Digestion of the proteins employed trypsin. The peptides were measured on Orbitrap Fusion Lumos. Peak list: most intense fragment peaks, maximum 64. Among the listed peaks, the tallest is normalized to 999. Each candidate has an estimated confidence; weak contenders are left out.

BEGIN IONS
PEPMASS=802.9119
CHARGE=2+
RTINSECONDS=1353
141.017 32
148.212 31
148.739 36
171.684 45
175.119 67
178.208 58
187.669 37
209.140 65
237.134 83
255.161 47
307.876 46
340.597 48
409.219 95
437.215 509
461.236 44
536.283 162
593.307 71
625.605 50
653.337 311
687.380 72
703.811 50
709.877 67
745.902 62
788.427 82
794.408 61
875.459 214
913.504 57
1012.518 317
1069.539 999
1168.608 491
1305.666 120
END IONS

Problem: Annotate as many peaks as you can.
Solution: 175.119 y1 +R, 687.380 y7, 788.427 y8 +T, 875.459 y9 +S, 1012.518 y10 +H, 1069.539 y11 +G, 1168.608 y12 +V, 1305.666 y13 +H, 653.337 y13²⁺, 709.877 y14²⁺ +I, 437.215 b4, 536.283 b5 +V, 593.307 b6 +G, 409.219 a4, 209.140 int. HV-CO, 237.134 int. HV

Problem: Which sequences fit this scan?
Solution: DAIHVGHSTGGGEVIR - 0.99

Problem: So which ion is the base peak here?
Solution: m/z 1069.539 is assigned as y11, that is, the last 11 residues (GHSTGGGEVIR), charge 1+.